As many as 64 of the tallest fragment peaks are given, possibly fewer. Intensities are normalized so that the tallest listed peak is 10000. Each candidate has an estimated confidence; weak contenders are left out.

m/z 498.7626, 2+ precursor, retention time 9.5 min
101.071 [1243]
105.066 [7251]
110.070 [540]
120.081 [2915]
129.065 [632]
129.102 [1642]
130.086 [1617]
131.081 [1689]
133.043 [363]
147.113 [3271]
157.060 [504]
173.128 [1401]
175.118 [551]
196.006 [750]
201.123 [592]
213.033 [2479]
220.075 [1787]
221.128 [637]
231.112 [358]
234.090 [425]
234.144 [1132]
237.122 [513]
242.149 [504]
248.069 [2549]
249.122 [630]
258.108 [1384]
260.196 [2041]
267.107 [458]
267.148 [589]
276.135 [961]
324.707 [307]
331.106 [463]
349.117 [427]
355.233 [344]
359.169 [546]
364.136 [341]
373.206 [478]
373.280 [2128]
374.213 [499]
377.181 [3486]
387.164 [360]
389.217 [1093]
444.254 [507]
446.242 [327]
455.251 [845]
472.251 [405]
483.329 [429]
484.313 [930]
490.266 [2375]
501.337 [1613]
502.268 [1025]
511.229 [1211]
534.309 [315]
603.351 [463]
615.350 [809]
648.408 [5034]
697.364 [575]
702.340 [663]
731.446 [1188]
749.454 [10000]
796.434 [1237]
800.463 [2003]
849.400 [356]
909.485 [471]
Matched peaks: 147.113 [y1 +K], 260.196 [y2 +L], 373.280 [y3 +L], 501.337 [y4 +Q], 648.408 [y5 +F], 324.707 [y5++], 749.454 [y6 +T], 909.485 [y7 +C[Carbamidomethyl]], 248.069 [b2 +SC[Carbamidomethyl]], 349.117 [b3 +T], 129.102 [y1-H2O], 130.086 [y1-NH3], 483.329 [y4-H2O], 484.313 [y4-NH3], 731.446 [y6-H2O], 446.242 [y7-H2O++], 331.106 [b3-H2O], 220.075 [a2], 221.128 [internal TF-CO], 231.112 [internal TF-H2O], 242.149 [internal QL], 249.122 [internal TF], 276.135 [internal FQ], 355.233 [internal QLL], 359.169 [internal TFQ-H2O], 377.181 [internal TFQ], 389.217 [internal FQL], 490.266 [internal TFQL], 101.071 [Imm-Q], 120.081 [Imm-F], 133.043 [Imm-C(cam)]
Match: SC[Carbamidomethyl]TFQLLK - near certain
Modified residues: carbamidomethylation on C2 | Molecular formula: C44H73N11O13S | Calculated mass: 995.5110 Da | Precursor mass error: -0.4 ppm | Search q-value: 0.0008 | Stretches of unproven order: none

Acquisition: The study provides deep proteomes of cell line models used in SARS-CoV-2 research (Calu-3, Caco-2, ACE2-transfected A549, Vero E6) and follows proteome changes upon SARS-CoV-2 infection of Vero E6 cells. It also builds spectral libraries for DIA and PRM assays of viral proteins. Conditions of this sample: material: cells. Proteolysis was carried out with trypsin. The spectra were recorded on Orbitrap Fusion Lumos.